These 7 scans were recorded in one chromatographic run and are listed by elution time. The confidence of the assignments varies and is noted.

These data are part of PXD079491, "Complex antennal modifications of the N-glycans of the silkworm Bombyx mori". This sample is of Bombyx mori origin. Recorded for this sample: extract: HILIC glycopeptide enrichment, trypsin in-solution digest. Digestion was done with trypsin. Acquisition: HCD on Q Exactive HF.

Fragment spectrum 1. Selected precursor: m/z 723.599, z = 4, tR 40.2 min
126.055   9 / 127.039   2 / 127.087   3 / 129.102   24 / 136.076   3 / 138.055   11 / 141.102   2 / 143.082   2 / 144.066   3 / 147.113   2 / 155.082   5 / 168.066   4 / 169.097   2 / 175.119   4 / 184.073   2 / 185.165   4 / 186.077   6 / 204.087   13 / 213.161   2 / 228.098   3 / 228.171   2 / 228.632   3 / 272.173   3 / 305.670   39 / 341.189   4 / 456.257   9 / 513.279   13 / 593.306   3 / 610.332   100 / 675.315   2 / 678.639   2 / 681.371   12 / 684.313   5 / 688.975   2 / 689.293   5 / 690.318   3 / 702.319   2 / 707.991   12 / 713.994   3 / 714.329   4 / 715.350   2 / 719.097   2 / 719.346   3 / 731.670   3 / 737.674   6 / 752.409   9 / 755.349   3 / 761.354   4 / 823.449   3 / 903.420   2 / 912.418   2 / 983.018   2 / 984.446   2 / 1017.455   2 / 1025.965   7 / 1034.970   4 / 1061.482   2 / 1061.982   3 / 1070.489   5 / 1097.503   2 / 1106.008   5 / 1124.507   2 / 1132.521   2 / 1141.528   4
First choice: LVKPSGPNNNNSNNN(deam)GGGSSGTAAAPGPSPR
How sure: about even
Runners-up: LVKPSGPNNNNSNN(deam)NGGGSSGTAAAPGPSPR, less likely; LVKPSGPNNNN(deam)SNNNGGGSSGTAAAPGPSPR, less likely; LVKPSGPNNNNSN(deam)NNGGGSSGTAAAPGPSPR, less likely
The doubt is over which residue is modified.
Ion assignments, assuming the first: y1+ = 175.119 | y2+ = 272.173 | y4+ = 456.257 | y4++ = 228.632 | y5+ = 513.279 | y6+ = 610.332 | y6++ = 305.670 | y7+ = 681.371 | y7++ = 341.189 | y8+ = 752.409 | y9+ = 823.449 | b2+ = 213.161 | b19++ = 912.418 | b21++ = 984.446 | b22++ = 1034.970 | b23++ = 1070.489 | b24++ = 1106.008 | b25++ = 1141.528 | y6-NH3+ = 593.306 | b19-H2O++ = 903.420 | b22-H2O++ = 1025.965 | b23-H2O++ = 1061.482 | b23-NH3++ = 1061.982 | b24-NH3++ = 1097.503 | b25-H2O++ = 1132.521 | a2+ = 185.165 | parent-H2O++++ = 719.097 | parent-NH3++++ = 719.346 | internal GP-CO = 127.087 | internal AP-CO = 141.102 | internal AA = 143.082 | internal GP = 155.082 | internal AP = 169.097 | internal VK = 228.171

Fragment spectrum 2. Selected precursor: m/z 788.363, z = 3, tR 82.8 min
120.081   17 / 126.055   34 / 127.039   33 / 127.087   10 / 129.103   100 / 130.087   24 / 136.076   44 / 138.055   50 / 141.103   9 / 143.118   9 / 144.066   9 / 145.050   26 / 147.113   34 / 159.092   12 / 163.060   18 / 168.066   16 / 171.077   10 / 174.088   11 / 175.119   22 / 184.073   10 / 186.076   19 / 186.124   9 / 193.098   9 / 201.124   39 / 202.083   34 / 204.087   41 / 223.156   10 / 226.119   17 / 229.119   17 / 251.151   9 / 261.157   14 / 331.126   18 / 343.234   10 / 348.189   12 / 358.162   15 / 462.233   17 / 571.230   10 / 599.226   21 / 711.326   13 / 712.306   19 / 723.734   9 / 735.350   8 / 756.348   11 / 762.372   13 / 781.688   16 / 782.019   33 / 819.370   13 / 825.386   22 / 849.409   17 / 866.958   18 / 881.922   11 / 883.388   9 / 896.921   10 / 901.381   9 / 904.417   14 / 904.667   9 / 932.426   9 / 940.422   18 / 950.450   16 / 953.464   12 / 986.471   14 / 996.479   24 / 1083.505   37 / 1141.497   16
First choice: NSEMHIIDSNHSFSSNVNSNK isolated at M+2
How sure: almost certain
Monoisotopic mass: 2360.0451 Da; Backbone bonds with an ion: 15 of 20; Protein: Tudor domain-containing protein (101736520, A0A8R2LYE3); Position in protein: 160-180; Species: Bombyx mori
Ion assignments: y1+ = 147.113 | y2+ = 261.157 | y3+ = 348.189 | y4+ = 462.233 | y7+ = 762.372 | y8+ = 849.409 | y9+ = 996.479 | y10+ = 1083.505 | y13++ = 711.326 | y16++ = 881.922 | y17++ = 950.450 | b2+ = 202.083 | b3+ = 331.126 | b5+ = 599.226 | b6+ = 712.306 | b8+ = 940.422 | b10+ = 1141.497 | y1-H2O+ = 129.103 | y1-NH3+ = 130.087 | b2-H2O+ = 184.073 | a2+ = 174.088 | a5+ = 571.230 | parent-H2O+++ = 781.688 | parent-NH3+++ = 782.019 | immonium F = 120.081

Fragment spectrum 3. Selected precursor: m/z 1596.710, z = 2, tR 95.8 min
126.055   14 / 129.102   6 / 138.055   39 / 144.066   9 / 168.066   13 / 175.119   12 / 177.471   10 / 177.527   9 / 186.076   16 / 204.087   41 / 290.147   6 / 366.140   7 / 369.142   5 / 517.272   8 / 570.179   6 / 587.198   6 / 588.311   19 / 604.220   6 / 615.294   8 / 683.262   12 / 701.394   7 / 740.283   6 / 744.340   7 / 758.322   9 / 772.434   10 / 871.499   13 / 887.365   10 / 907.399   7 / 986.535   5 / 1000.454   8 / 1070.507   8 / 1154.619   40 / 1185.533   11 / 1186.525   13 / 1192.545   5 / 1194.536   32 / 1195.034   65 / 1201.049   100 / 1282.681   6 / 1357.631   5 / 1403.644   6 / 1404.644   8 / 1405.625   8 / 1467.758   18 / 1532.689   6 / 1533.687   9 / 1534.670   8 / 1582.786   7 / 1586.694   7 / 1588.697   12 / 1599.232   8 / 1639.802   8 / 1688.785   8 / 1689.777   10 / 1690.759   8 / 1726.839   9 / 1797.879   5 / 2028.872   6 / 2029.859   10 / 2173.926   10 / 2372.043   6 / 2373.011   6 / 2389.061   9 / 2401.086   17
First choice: AVQC(cam)GVEYIGSPSGSNNDQ(deam)EVIEAC(cam)NEHK
How sure: about even
Runners-up: AVQC(cam)GVEYIGSPSGSNN(deam)DQEVIEAC(cam)NEHK, less likely
The doubt is over which residue is modified.
Ion assignments, assuming the first: y6+ = 758.322 | y7+ = 887.365 | y8+ = 1000.454 | y11+ = 1357.631 | y13+ = 1586.694 | y18+ = 2028.872 | b6+ = 615.294 | b7+ = 744.340 | b8+ = 907.399 | b14+ = 1405.625 | y1-H2O+ = 129.102 | b16-H2O+ = 1588.697 | y18+ isotope = 2029.859

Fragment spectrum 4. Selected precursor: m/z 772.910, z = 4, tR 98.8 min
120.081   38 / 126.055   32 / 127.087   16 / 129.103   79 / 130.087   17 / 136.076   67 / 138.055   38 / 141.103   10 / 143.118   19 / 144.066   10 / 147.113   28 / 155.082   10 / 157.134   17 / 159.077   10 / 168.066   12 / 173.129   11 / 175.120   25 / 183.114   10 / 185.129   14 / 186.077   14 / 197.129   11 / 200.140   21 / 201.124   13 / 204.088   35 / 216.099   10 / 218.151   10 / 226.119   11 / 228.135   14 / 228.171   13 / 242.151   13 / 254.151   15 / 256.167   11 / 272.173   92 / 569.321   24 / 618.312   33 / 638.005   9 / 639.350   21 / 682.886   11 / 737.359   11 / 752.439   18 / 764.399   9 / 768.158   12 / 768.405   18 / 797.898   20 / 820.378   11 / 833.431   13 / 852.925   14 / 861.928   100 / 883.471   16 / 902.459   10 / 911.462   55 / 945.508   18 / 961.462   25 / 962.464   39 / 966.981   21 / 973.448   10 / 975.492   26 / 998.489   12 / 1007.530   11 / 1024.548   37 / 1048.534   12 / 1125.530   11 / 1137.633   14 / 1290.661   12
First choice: LPTNNVLGTNIQVGAGTTSHIDHKPASTDK isolated at M+2
How sure: highly likely
Monoisotopic mass: 3085.5792 Da; Backbone bonds with an ion: 11 of 29; Protein: Wing disc-specific protein (CB10, Q8WPH2); Position in protein: 862-891; Species: Bombyx mori
Ion assignments: y1+ = 147.113 | y6+ = 618.312 | y8+ = 883.471 | y9+ = 998.489 | y15++ = 797.898 | y17++ = 861.928 | y18++ = 911.462 | y19++ = 975.492 | b6+ = 639.350 | b7+ = 752.439 | b10+ = 1024.548 | b11+ = 1137.633 | y1-H2O+ = 129.103 | y1-NH3+ = 130.087 | y17-H2O++ = 852.925 | y18-H2O++ = 902.459 | y19-NH3++ = 966.981 | b10-NH3+ = 1007.530 | internal VGA = 228.135

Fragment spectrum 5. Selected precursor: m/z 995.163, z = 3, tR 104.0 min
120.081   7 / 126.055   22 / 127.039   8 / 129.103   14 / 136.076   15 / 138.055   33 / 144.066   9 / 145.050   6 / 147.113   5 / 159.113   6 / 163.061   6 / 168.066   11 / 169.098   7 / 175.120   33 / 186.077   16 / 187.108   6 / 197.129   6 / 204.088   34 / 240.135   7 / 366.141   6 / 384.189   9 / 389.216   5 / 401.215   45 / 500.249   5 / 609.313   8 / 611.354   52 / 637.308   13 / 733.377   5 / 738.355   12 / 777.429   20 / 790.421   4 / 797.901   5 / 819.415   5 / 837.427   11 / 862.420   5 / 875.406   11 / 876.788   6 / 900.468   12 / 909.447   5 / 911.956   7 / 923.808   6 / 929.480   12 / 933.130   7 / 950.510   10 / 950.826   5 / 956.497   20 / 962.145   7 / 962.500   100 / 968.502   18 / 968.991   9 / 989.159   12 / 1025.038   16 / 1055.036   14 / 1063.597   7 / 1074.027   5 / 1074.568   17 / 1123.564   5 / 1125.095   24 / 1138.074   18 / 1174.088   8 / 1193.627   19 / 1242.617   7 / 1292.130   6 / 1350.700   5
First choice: VSAGGQHTVLLVEETSSQREPS(ph)PIPER
How sure: almost certain
Monoisotopic mass: 2982.4448 Da; Backbone bonds with an ion: 12 of 26
Ion assignments: y1+ = 175.120 | y3+ = 401.215 | y5+ = 611.354 | y7+ = 875.406 | y18++ = 1074.027 | y19++ = 1123.564 | y20++ = 1174.088 | y21++ = 1242.617 | y24+++ = 909.447 | y25+++ = 933.130 | b2+ = 187.108 | b6+ = 500.249 | b7+ = 637.308 | b8+ = 738.355 | b9+ = 837.427 | b10+ = 950.510 | b11+ = 1063.597 | b20++ = 1055.036 | b24++ = 1292.130 | y3-NH3+ = 384.189 | y7-H3PO4+ = 777.429 | y7-H3PO4++ = 389.216 | y13-H3PO4++ = 733.377 | y14-H3PO4++ = 797.901 | y15-H3PO4++ = 862.420 | y16-H3PO4++ = 911.956 | y17-H3PO4++ = 968.502 | y18-H3PO4++ = 1025.038 | y19-H3PO4++ = 1074.568 | y20-H3PO4++ = 1125.095 | y21-H3PO4++ = 1193.627 | b2-H2O+ = 169.098 | b3-H2O+ = 240.135 | b9-H2O+ = 819.415 | b22-H3PO4++ = 1138.074 | a2+ = 159.113 | a7+ = 609.313 | parent-H3PO4+++ = 962.500 | parent-H2O+++ = 989.159

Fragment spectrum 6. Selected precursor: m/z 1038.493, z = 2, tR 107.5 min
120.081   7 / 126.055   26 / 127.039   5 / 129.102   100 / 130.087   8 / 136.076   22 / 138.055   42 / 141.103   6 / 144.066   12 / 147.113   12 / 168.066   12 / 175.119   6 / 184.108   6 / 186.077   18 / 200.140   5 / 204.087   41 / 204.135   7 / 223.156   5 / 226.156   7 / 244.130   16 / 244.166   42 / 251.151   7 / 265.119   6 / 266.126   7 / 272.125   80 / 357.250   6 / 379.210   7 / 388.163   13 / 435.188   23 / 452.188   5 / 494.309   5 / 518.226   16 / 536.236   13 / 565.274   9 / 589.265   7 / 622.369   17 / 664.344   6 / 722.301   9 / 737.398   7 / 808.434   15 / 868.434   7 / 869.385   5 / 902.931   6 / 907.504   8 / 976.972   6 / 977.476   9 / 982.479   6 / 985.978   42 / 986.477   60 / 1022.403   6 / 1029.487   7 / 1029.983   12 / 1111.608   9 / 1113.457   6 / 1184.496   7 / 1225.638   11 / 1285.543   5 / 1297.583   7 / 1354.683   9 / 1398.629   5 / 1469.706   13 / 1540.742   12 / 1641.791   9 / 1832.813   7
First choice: (cam)-VDYTADENGFVADGAHIPK
How sure: more likely than not
Ion assignments: y1+ = 147.113 | y2+ = 244.166 | y3+ = 357.250 | y4+ = 494.309 | y6+ = 622.369 | y7+ = 737.398 | y8+ = 808.434 | y9+ = 907.504 | y12+ = 1225.638 | y13+ = 1354.683 | y14+ = 1469.706 | y15+ = 1540.742 | y16+ = 1641.791 | y17++ = 902.931 | b2+ = 272.125 | b3+ = 435.188 | b4+ = 536.236 | b6+ = 722.301 | b9+ = 1022.403 | b17+ = 1832.813 | y1-NH3+ = 130.087 | y2-H2O+ = 226.156 | b4-H2O+ = 518.226 | b5-H2O+ = 589.265 | a1+ = 129.102 | a2+ = 244.130 | parent-H2O++ = 1029.487 | parent-NH3++ = 1029.983 | internal HI-CO = 223.156 | internal HI = 251.151 | internal YT = 265.119 | internal GAH = 266.126 | internal GAHI = 379.210 | immonium F = 120.081 | immonium Y = 136.076

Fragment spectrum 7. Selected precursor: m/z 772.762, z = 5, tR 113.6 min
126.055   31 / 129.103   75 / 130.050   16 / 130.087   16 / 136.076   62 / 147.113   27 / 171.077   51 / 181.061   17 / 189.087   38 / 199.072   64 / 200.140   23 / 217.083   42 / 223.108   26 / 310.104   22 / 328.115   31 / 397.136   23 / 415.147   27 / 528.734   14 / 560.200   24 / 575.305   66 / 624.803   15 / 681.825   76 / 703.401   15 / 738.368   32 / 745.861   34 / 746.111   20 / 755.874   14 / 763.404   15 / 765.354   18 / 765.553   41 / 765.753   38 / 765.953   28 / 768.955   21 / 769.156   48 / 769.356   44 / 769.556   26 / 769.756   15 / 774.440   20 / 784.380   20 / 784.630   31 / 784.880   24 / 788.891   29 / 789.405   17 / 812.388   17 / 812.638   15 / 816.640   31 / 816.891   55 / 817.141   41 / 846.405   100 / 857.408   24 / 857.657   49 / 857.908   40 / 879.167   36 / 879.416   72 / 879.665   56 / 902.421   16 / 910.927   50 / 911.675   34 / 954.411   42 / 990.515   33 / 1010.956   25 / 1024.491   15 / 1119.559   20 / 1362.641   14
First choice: ESESYEN(deam)GKDETDKVVNIEDTLNEESEAKPTTEK isolated at M+1
How sure: about even
Runners-up: ESESYENGKDETDKVVNIEDTLNEESEAKPTTEK isolated at M+2, less likely
Either deamidation, or the instrument picked a heavier isotope.
Ion assignments, assuming the first: y1+ = 147.113 | y5+ = 575.305 | y6+ = 703.401 | y7+ = 774.440 | y9+ = 990.515 | y10+ = 1119.559 | y11++ = 624.803 | y12+ = 1362.641 | y12++ = 681.825 | y13++ = 738.368 | y14++ = 788.891 | y15++ = 846.405 | y16++ = 910.927 | y18++ = 1024.491 | b2+ = 217.083 | y1-H2O+ = 129.103 | y1-NH3+ = 130.087 | y16-NH3++ = 902.421 | b2-H2O+ = 199.072 | b3-H2O+ = 328.115 | b4-H2O+ = 415.147 | b17-H2O++ = 954.411 | b18-H2O++ = 1010.956 | a2+ = 189.087 | parent-H2O^5 = 768.955 | parent-NH3^5 = 769.156 | internal AK = 200.140 | immonium Y = 136.076 | parent-NH3^5 isotope = 769.356 | parent-NH3^5 2nd isotope = 769.556 | parent-NH3^5 3rd isotope = 769.756